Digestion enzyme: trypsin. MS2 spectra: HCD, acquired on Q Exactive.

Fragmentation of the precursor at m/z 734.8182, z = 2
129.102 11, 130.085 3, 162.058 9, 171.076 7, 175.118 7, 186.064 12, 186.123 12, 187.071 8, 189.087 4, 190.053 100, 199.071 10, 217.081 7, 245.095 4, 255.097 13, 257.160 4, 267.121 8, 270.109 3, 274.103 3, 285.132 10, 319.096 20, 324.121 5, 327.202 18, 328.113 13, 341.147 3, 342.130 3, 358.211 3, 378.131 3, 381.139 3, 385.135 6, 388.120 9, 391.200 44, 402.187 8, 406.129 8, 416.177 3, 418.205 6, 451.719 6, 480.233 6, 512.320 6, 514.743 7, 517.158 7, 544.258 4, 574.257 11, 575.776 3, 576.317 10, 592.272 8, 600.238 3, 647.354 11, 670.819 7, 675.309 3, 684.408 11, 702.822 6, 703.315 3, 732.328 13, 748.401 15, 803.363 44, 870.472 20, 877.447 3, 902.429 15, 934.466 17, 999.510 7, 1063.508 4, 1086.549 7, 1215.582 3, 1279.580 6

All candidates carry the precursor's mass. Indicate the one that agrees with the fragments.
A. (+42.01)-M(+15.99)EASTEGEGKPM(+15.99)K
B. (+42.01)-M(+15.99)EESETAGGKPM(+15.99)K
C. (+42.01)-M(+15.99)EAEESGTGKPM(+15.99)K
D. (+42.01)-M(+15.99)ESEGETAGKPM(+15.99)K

(D)
The b and y ion matches total 6 for A, 7 for B, 6 for C and 12 for D.

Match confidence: very high, 99%
Peak labels:
mz,ion
391.200,y3
576.317,y5
647.354,y6
748.401,y7
877.447,y8
934.466,y9
1063.508,y10
575.776,y11^2+
1279.580,y12
190.053,b1
319.096,b2
406.129,b3
129.102,y1-H2O
130.085,y1-NH3
327.202,y3-CH4SO
512.320,y5-CH4SO
684.408,y7-CH4SO
870.472,y9-CH4SO
999.510,y10-CH4SO
1086.549,y11-CH4SO
1215.582,y12-CH4SO
255.097,b2-CH4SO
342.130,b3-CH4SO
388.120,b3-H2O
517.158,b4-H2O
162.058,a1
378.131,a3
702.822,prec-CH4SO^2+
186.123,int. GK
187.071,int. EG
189.087,int. ES-CO
199.071,int. ES-H2O
217.081,int. ES
245.095,int. PM(+15.99)
257.160,int. AGK
274.103,int. SEG
358.211,int. TAGK